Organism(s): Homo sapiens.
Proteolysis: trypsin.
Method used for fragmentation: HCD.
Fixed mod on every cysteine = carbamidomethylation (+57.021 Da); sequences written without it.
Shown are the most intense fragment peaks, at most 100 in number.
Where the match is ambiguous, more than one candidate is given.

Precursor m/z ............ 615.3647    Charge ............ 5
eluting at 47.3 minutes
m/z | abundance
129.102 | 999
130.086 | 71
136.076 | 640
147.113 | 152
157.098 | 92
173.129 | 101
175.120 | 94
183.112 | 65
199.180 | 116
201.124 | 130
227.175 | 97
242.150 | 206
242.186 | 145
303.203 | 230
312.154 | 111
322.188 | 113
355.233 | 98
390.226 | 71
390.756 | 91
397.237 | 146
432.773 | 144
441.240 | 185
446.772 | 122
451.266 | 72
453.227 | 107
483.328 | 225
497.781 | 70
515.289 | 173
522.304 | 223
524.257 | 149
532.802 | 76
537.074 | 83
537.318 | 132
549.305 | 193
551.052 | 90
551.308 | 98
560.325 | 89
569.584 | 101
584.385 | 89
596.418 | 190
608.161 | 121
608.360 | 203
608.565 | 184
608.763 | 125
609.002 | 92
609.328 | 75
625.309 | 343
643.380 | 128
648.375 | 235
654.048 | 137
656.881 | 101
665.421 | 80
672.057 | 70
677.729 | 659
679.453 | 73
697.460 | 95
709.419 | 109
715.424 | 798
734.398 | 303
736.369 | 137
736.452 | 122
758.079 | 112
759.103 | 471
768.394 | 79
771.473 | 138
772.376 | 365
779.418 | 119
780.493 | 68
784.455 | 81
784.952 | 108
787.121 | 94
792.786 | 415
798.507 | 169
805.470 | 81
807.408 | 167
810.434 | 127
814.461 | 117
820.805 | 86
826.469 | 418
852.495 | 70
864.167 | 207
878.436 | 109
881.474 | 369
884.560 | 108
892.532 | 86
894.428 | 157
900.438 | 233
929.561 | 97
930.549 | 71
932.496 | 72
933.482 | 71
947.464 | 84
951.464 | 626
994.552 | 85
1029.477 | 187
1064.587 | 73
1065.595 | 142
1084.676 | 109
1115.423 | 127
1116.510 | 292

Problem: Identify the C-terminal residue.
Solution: K, that is, lysine.

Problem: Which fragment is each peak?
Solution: y1-H2O at 129.102, y1-NH3 at 130.086, y1 at 147.113, int(GAI) at 242.150, b2 at 242.186, y3 at 303.203, y6 2+ at 322.188, int(GAIL) at 355.233, b8-H2O 2+ at 390.756, b5 at 483.328, y5 at 515.289, b6 at 596.418, y6 at 643.380, y18 3+ at 654.048, y19 3+ at 677.729, b7-H2O at 679.453, b7 at 697.460, y20 3+ at 715.424, y21 3+ at 759.103, y7 at 771.473, b8-H2O at 780.493, y22 3+ at 792.786, b8 at 798.507, y23 3+ at 826.469, y24 3+ at 864.167, y8 at 884.560, y10 at 1084.676

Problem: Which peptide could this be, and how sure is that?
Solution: LKGAILTTMLATRNFSAAKSLLKKPDGVK - 99%